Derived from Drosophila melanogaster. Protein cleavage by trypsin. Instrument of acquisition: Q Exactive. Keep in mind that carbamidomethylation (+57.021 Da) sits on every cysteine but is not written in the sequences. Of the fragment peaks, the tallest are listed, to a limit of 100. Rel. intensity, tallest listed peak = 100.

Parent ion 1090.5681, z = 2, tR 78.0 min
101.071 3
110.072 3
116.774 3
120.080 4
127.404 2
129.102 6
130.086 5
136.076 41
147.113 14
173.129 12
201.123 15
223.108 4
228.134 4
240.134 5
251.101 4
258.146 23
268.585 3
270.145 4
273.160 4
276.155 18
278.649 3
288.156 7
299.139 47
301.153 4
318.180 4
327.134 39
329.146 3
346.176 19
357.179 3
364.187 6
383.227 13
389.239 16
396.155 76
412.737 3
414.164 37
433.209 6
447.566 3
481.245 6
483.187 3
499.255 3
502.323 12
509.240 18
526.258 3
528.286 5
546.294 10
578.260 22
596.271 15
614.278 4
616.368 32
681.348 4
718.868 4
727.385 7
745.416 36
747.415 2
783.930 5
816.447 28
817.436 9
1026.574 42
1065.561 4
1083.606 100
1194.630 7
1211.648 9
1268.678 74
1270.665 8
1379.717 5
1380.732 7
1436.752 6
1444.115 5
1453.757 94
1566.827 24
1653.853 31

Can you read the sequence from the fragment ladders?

The precursor at m/z 1090.5681, charge 2+, has a neutral mass of 2179.122 Da.

Beginning at water plus a proton (19.018), read the y ions from the C-terminus:
y1 147.113: +128.095 = K
y2 276.155: +129.042 = E
y3 389.239: +113.084 = L/I
y4 502.323: +113.084 = L/I
y5 616.368: +114.045 = N
y6 745.416: +129.048 = E
y7 816.447: +71.031 = A
y9 1026.574: +210.127 = tentatively L/I + P, order unknown
y10 1083.606: +57.032 = G
y11 1211.648: +128.042 = Q
y12 1268.678: +57.030 = G
y14 1453.757: +185.079 = tentatively A + N, or G + Q, order unknown
y15 1566.827: +113.070 = L/I
y16 1653.853: +87.026 = S
MH+ exceeds the last y ion by 526.28, corresponding to a stretch of undetermined residues

The b ladder begins at 1.007 (a proton) and is read from the N-terminus:
b2 327.134: +326.127 = tentatively Y + Y
b3 414.164: +87.030 = S
b5 614.278: +200.114 = tentatively L/I + S, or T + V, order unknown

Given the precursor mass, the b ion at 414.164 and the y ion at 1653.853 break bonds that are 113.12 apart: L/I

The steps fix [326.127 Da]SLSL[185.079 Da]GQG[210.127 Da]AENLLEK, where a mass stands for residues that they leave open. Leu and Ile weigh the same, so both are written L.

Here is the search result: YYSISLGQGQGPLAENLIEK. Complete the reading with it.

YY accounts for the 326.127 gap (calc. 326.127).
GQ accounts for the 185.079 gap (calc. 185.080).
PL accounts for the 210.127 gap (calc. 210.137).
Its calculated mass is 2179.116 Da, and the precursor gives 2179.122.

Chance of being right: 99%
Fragment assignments:
- y1+, 147.113
- y2+, 276.155
- y3+, 389.239
- y4+, 502.323
- y5+, 616.368
- y6+, 745.416
- y7+, 816.447
- y9+, 1026.574
- y10+, 1083.606
- y11+, 1211.648
- y12+, 1268.678
- y14+, 1453.757
- y14++, 727.385
- y15+, 1566.827
- y15++, 783.930
- y16+, 1653.853
- b2+, 327.134
- b3+, 414.164
- b5+, 614.278
- y1-H2O+, 129.102
- y1-NH3+, 130.086
- y2-H2O+, 258.146
- y11-NH3+, 1194.630
- y13-NH3+, 1379.717
- y14-NH3+, 1436.752
- y14-NH3++, 718.868
- b3-H2O+, 396.155
- b4-H2O+, 509.240
- b5-H2O+, 596.271
- a2+, 299.139
- internal-SI-CO, 173.129
- internal-SI, 201.123
- internal-YS-CO, 223.108
- internal-NL, 228.134
- internal-YS, 251.101
- internal-SIS-H2O, 270.145
- internal-SIS, 288.156
- internal-YSI-H2O, 346.176
- internal-ENL, 357.179
- internal-YSI, 364.187
- imm. Q, 101.071
- imm. Y, 136.076